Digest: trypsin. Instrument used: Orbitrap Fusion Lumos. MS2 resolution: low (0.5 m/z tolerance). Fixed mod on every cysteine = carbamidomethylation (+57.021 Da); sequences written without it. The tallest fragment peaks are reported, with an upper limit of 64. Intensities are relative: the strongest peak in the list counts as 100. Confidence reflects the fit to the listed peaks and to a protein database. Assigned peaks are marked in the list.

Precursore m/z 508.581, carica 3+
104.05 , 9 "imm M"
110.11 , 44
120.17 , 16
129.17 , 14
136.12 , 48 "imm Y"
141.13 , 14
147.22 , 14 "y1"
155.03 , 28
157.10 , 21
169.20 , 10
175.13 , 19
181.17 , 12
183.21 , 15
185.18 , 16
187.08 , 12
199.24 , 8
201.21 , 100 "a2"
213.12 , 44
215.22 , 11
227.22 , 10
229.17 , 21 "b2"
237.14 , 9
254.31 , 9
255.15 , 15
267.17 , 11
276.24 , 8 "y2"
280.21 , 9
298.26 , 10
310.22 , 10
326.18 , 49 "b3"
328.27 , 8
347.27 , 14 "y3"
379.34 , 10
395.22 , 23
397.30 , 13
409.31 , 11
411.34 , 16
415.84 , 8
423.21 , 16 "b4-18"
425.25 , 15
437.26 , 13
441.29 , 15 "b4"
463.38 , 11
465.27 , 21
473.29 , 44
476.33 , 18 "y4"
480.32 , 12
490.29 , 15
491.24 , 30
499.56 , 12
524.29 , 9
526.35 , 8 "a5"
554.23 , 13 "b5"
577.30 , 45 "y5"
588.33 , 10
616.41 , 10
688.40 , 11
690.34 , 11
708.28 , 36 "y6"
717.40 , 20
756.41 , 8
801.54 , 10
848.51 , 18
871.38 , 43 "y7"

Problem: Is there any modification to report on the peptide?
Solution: No modification to report.

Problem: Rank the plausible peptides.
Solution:
#1 DLPDLVYMTEAEK (prob. 99%)